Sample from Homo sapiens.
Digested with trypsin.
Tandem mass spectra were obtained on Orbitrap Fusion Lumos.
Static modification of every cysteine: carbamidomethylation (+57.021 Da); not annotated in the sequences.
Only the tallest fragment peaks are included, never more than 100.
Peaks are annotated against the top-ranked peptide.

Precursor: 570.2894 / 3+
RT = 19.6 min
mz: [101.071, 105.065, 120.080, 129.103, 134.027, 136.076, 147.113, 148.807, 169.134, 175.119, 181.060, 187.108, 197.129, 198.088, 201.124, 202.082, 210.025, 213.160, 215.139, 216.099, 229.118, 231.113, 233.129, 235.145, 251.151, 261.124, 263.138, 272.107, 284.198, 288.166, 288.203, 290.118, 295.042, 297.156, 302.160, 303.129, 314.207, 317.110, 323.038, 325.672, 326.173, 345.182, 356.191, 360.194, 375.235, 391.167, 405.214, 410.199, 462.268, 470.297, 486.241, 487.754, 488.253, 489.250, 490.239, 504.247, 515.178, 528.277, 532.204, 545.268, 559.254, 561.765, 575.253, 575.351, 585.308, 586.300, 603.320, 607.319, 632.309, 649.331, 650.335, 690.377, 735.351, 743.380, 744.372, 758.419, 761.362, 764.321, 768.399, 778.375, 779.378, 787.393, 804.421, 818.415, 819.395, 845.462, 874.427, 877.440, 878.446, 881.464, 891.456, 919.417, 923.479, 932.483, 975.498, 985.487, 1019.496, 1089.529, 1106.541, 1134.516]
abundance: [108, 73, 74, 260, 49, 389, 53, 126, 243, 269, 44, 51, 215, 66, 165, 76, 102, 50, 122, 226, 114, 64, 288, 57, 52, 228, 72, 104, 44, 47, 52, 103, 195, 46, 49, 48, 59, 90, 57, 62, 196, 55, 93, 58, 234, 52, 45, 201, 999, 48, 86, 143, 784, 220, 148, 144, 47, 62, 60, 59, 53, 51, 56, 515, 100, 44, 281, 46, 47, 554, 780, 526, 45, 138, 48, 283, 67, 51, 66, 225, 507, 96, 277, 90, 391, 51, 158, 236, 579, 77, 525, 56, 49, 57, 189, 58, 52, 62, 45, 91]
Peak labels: no assignments
Suggested sequence: no peptide assigned
Measured neutral mass: 1707.846 Da